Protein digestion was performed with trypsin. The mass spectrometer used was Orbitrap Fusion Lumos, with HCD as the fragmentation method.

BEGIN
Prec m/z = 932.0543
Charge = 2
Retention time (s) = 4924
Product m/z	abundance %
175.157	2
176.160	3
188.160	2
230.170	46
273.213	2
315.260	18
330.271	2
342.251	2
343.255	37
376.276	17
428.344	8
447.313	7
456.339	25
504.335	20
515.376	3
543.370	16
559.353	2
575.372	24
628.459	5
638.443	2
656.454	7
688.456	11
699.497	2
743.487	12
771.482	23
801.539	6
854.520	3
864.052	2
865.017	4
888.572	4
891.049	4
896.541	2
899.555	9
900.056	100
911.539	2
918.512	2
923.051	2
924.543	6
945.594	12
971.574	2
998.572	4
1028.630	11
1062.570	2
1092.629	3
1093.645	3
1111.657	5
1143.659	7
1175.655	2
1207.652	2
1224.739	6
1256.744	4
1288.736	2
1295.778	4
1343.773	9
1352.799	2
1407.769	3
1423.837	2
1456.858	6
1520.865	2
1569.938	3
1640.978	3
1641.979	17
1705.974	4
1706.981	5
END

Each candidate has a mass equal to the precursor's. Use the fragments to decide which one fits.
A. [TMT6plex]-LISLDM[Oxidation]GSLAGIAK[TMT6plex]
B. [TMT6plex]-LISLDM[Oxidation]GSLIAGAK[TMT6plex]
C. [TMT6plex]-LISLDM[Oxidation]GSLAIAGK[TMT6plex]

Final answer: B, [TMT6plex]-LISLDM[Oxidation]GSLIAGAK[TMT6plex].

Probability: 99%
Peaks accounted for: 230.17: tag ion | 315.26: a1 | 343.26: b1 | 376.28: y1 | 428.34: a2 | 447.31: y2 | 456.34: b2 | 504.34: y3 | 515.38: a3 | 543.37: b3 | 575.37: y4 | 628.46: a4 | 638.44: b4-H2O | 656.45: b4 | 688.46: y5 | 743.49: a5 | 771.48: b5 | 801.54: y6 | 854.52: b6-CH4SO | 888.57: y7 | 900.06: precursor-CH4SO 2+ | 911.54: b7-CH4SO | 918.51: b6 | 923.05: precursor-H2O 2+ | 945.59: y8 | 998.57: b8-CH4SO | 1028.63: y9-CH4SO | 1062.57: b8 | 1092.63: y9 | 1093.65: y9 13C | 1111.66: b9-CH4SO | 1143.66: y10-CH4SO | 1175.66: b9 | 1207.65: y10 | 1224.74: b10-CH4SO | 1256.74: y11-CH4SO | 1288.74: b10 | 1295.78: b11-CH4SO | 1343.77: y12-CH4SO | 1352.80: b12-CH4SO | 1407.77: y12 | 1423.84: b13-CH4SO | 1456.86: y13-CH4SO | 1520.87: y13